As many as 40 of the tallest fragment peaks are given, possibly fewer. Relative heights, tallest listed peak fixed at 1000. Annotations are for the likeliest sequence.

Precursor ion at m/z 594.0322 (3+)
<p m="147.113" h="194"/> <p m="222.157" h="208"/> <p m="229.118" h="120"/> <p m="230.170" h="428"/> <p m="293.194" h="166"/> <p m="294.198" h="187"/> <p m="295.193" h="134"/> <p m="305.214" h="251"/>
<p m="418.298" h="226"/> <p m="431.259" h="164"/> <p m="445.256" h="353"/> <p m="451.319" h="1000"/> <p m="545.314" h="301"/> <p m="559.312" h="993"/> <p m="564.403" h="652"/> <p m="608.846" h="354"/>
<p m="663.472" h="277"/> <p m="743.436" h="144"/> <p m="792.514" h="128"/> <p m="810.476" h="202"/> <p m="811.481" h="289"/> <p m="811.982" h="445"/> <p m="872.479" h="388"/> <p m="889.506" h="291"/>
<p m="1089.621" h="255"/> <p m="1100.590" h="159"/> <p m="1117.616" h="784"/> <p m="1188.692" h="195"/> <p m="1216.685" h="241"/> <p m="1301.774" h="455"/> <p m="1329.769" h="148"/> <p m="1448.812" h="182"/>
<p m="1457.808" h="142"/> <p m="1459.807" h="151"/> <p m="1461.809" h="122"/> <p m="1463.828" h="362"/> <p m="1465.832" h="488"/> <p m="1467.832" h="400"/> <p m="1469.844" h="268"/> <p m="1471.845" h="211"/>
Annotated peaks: 451.319: y1; 564.403: y2; 663.472: y3; 792.514: y4; 418.298: b1; 889.506: b5; 445.256: b5^2; 1117.616: b7; 559.312: b7^2; 1216.685: b8; 608.846: b8^2; 1329.769: b9; 743.436: b4-17; 872.479: b5-17; 1100.590: b7-17; 1089.621: a7; 1188.692: a8; 1301.774: a9; 229.118: int EV; 305.214: whole tag
Peptide: (tmtpro)-IREGEVEVLK(tmtpro) - firm
Mass error: -0.2 ppm
Share of listed intensity explained: 60%
Protein match: Caveolae-associated protein 1 (Cavin1, P85125)
Location: 330-339
Taxon: Rattus norvegicus
Precursor neutral mass: 1779.075 Da

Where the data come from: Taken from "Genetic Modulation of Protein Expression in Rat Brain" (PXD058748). The biological source of the sample is Rattus norvegicus. Sample details: material: whole brain. Digestion: trypsin. The spectra come from Orbitrap Fusion, and fragmentation was by HCD.